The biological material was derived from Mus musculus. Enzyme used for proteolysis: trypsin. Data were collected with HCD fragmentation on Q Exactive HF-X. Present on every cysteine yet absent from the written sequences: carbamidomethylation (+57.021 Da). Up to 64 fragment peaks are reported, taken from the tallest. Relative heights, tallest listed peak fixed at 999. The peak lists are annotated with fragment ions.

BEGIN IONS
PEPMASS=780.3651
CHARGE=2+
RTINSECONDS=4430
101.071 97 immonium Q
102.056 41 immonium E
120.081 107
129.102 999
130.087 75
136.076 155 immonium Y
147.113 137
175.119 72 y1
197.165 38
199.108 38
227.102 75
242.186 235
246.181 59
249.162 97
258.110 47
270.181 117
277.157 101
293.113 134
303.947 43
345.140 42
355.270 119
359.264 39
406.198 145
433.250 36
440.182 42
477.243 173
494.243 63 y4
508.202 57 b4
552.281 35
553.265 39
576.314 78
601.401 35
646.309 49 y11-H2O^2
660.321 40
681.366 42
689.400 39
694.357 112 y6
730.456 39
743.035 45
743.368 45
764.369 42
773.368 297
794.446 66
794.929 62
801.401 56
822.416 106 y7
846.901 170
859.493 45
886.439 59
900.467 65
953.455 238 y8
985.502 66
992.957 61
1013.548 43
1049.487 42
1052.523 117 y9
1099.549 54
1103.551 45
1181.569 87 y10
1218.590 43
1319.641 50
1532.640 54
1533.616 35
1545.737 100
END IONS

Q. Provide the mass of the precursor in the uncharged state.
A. It comes to 1558.716 Da, via (m/z − 1.00728) × 2.

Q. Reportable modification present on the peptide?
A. Nope.

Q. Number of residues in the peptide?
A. Number of residues: 13.

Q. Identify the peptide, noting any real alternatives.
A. YSQEVMQSLSTMR (prob. 99%)

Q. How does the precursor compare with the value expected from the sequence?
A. The deviation from the calculated m/z of 780.3633 is +2.4 ppm.

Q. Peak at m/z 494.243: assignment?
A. m/z 494.243 = y4; the last 4 residues (STMR), charge 1+.

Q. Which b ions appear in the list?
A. b4.